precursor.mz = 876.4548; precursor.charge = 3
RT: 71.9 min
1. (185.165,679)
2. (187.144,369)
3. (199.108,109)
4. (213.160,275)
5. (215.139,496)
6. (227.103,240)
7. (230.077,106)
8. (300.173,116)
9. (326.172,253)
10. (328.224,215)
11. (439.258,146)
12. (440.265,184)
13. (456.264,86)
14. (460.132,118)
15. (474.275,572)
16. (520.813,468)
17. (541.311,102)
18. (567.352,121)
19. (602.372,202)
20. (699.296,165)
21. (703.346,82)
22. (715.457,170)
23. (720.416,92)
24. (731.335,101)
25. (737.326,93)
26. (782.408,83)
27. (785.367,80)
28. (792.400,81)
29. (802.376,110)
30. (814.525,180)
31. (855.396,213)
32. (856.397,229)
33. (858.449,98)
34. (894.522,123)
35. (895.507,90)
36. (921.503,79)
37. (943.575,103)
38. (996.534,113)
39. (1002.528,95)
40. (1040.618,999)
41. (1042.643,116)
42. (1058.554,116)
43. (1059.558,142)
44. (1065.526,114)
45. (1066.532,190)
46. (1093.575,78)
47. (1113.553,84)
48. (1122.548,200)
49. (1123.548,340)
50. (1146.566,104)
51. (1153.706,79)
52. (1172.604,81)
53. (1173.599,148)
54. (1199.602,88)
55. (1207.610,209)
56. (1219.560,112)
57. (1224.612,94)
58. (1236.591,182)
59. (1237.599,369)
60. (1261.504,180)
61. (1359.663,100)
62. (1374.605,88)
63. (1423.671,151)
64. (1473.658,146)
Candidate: VINDDDIAKEMNDLPEVLKPMVK via the M+1 peak
Est. probability: 0.90
Lower-ranked matches: none
Modifications: none; Chemical formula: C114H192N28O38S2; Matched intensity: 46%; Measured neutral mass: 2626.343 Da (M+1 peak); Stretches of unproven order: V1-I2, N3-I7, K9-E10, M11-D13, P20-K23
Interpreted peaks: a2 = 185.165; b2 = 213.160; DLP internal = 326.172; LPEV internal = 439.258; y4-H2O = 456.264; NDDD internal = 460.132; y4 = 474.275; y9²⁺ = 520.813; PEVLK internal = 567.352; y5 = 602.372; y6 = 715.457; b13²⁺ = 737.326; b7 = 785.367; y7 = 814.525; b8 = 856.397; y16²⁺ = 921.503; y8 = 943.575; y9 = 1040.618; b10 = 1113.553; y10 = 1153.706; y21²⁺ = 1207.610; b13 = 1473.658

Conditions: Origin (species): Maribacter sp. MAR_2009_72. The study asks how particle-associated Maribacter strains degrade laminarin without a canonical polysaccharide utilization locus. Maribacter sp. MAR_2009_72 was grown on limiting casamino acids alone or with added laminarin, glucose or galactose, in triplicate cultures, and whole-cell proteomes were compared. Sample conditions: strain: MAR_2009_72 (DSM 29384); material: cells; medium: HaHa_100V with 0.3 g/L casamino acids; treatment: galactose; dose: 2 g/L; time: harvest at OD600 0.25. The peptides come from proteins digested with trypsin. Fragmentation by HCD; spectra measured on Q Exactive HF.